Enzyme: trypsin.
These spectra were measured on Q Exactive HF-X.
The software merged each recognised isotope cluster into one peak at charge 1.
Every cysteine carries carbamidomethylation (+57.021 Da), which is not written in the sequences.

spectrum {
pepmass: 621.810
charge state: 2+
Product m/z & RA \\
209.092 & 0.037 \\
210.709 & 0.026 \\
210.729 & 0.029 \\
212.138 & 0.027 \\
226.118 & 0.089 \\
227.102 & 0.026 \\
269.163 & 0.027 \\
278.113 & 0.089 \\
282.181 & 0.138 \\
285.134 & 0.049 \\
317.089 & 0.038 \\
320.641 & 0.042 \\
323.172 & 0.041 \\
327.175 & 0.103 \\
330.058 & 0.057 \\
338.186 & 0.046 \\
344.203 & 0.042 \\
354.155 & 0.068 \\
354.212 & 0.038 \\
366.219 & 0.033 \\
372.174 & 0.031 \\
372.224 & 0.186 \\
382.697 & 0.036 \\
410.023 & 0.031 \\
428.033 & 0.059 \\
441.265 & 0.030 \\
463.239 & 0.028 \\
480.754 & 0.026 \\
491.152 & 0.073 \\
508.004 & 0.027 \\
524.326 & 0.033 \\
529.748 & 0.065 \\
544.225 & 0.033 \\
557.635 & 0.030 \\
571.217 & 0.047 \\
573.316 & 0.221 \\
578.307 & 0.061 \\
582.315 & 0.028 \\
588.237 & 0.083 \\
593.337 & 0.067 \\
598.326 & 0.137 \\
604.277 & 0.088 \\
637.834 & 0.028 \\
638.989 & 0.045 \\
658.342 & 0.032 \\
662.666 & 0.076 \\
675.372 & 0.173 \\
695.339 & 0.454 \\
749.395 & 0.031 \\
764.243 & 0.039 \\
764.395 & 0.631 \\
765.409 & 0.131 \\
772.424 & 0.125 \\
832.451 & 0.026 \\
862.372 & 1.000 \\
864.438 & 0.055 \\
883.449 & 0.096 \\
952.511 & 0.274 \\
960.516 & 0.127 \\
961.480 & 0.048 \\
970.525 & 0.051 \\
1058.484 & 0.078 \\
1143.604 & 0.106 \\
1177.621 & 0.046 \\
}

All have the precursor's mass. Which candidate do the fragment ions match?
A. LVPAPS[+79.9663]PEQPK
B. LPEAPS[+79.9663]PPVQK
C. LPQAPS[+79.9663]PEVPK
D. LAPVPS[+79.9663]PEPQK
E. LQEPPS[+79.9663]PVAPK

Choose D, LAPVPS[+79.9663]PEPQK.

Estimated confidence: 99%
Annotated peaks: 372.224 (y3), 598.326 (y5), 862.372 (y7), 1058.484 (y9), 529.748 (y9²⁺), 282.181 (b3), 354.212 (y3-H2O), 764.395 (y7-H3PO4), 382.697 (y7-H3PO4²⁺), 960.516 (y9-H3PO4), 480.754 (y9-H3PO4²⁺), 491.152 (int PS[+79.9663]PE)